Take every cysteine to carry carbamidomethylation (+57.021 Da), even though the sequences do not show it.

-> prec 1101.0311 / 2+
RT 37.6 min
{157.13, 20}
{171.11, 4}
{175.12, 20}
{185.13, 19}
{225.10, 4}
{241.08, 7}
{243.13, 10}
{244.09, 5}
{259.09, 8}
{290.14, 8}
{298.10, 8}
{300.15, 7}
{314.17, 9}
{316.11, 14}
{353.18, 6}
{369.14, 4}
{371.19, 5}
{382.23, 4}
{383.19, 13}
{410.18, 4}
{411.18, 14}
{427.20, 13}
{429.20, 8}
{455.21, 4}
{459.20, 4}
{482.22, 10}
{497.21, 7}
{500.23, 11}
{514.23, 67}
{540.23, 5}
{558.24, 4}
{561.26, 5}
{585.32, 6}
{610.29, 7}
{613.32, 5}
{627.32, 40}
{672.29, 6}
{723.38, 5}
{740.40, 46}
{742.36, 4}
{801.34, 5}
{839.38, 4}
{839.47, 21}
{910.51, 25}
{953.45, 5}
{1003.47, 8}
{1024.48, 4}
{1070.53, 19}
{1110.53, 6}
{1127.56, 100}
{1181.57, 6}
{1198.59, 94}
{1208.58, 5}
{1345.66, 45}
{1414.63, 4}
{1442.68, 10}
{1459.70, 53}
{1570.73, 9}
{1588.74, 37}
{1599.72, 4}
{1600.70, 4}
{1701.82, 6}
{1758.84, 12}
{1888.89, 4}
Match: ALEEGLENFAGCAVIISHDR
Est. probability: 0.99
Monoisotopic mass: 2200.0583 Da; Error: -4.8 ppm; Backbone bonds with an ion: 18 of 19; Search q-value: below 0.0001; Source protein: Energy-dependent translational throttle protein EttA (ettA, A5FFT5); Position in protein: 491-510
Labelled peaks:
{157.13, 20} [a2]
{171.11, 4} [int GL]
{175.12, 20} [y1]
{185.13, 19} [b2]
{225.10, 4} [int SH]
{241.08, 7} [int EE-H2O]
{243.13, 10} [int LE]
{244.09, 5} [int EN]
{259.09, 8} [int EE]
{290.14, 8} [y2]
{298.10, 8} [int EEG-H2O]
{300.15, 7} [int EGL]
{314.17, 9} [b3]
{316.11, 14} [int EEG]
{353.18, 6} [n/a]
{369.14, 4} [n/a]
{371.19, 5} [n/a]
{382.23, 4} [n/a]
{383.19, 13} [n/a]
{410.18, 4} [y3-NH3]
{411.18, 14} [n/a]
{427.20, 13} [y3]
{429.20, 8} [int LEEG]
{455.21, 4} [n/a]
{459.20, 4} [n/a]
{482.22, 10} [b5-H2O]
{497.21, 7} [y4-NH3]
{500.23, 11} [b5]
{514.23, 67} [y4]
{540.23, 5} [n/a]
{558.24, 4} [n/a]
{561.26, 5} [n/a]
{585.32, 6} [a6]
{610.29, 7} [y5-NH3]
{613.32, 5} [b6]
{627.32, 40} [y5]
{672.29, 6} [n/a]
{723.38, 5} [y6-NH3]
{740.40, 46} [y6]
{742.36, 4} [b7]
{801.34, 5} [n/a]
{839.38, 4} [b8-NH3]
{839.47, 21} [y7]
{910.51, 25} [y8]
{953.45, 5} [n/a]
{1003.47, 8} [b9]
{1024.48, 4} [n/a]
{1070.53, 19} [y9]
{1110.53, 6} [y10-NH3]
{1127.56, 100} [y10]
{1181.57, 6} [y11-NH3]
{1198.59, 94} [y11]
{1208.58, 5} [n/a]
{1345.66, 45} [y12]
{1414.63, 4} [n/a]
{1442.68, 10} [y13-NH3]
{1459.70, 53} [y13]
{1570.73, 9} [y14-H2O]
{1588.74, 37} [y14]
{1599.72, 4} [n/a]
{1600.70, 4} [n/a]
{1701.82, 6} [y15]
{1758.84, 12} [y16]
{1888.89, 4} [n/a]

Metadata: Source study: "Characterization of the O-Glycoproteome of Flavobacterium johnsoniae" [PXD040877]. The sample material stems from Flavobacterium johnsoniae UW101. Recorded for this sample: strain: UW101; material: soluble fraction; extract: SDS-PAGE gel bands, trypsin digest. Proteins were proteolysed with trypsin. Instrument used: Orbitrap Fusion Lumos.